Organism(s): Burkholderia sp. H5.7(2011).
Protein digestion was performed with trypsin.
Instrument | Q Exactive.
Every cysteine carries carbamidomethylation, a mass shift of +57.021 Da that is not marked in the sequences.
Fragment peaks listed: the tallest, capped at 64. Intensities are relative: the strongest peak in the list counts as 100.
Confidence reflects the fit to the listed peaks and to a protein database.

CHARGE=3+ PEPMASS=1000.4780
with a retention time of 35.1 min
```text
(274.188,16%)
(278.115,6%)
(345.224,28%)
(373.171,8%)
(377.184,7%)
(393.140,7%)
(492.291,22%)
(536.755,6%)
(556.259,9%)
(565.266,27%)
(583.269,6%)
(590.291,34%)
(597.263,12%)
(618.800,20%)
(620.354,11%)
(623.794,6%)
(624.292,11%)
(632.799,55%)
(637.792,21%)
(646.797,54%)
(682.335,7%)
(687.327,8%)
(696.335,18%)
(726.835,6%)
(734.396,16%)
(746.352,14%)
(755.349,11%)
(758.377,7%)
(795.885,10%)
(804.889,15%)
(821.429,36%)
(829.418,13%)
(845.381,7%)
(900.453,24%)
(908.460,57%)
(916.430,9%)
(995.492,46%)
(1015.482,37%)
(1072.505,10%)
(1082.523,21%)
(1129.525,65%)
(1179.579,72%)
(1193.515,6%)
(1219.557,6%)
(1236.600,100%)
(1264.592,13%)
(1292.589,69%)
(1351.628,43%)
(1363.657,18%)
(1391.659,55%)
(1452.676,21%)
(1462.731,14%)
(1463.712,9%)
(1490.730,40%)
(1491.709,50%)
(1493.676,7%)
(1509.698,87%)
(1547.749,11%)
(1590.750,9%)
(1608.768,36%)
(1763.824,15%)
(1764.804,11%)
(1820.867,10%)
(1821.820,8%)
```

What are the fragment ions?
  274.188 y2
  345.224 y3
  492.291 y4
  620.354 y5
  734.396 y6
  821.429 y7
  908.460 y8
  995.492 y9
  1082.523 y10
  1179.579 y11
  590.291 y11(2+)
  1236.600 y12
  618.800 y12(2+)
  1351.628 y13
  1452.676 y14
  726.835 y14(2+)
  1509.698 y15
  755.349 y15(2+)
  1608.768 y16
  804.889 y16(2+)
  758.377 b8
  829.418 b9
  900.453 b10
  1015.482 b11
  1072.505 b12
  536.755 b12(2+)
  1129.525 b13
  565.266 b13(2+)
  1292.589 b14
  646.797 b14(2+)
  1391.659 b15
  696.335 b15(2+)
  1490.730 b16
  1547.749 b17
  1763.824 b19
  746.352 y15-H2O(2+)
  1590.750 y16-H2O
  795.885 y16-H2O(2+)
  556.259 b13-H2O(2+)
  637.792 b14-H2O(2+)
  687.327 b15-H2O(2+)
  1264.592 a14
  1363.657 a15
  1462.731 a16
  278.115 int GGY
  373.171 int VGTD
  377.184 int GGYV
  393.140 int DGGY

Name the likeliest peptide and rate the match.
VAGDRTGTAADGGYVVGTDGPSSSSNQFAVR
P(correct): 99%

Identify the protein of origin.
Porin domain-containing protein (WK57_30060, A0AA40UVK6, Burkholderia ubonensis), residues 353 to 383 (not unique: other genes encoding it, 5).

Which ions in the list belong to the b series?
b8, b9, b10, b11, b12, b13, b14, b15, b16, b17 and b19.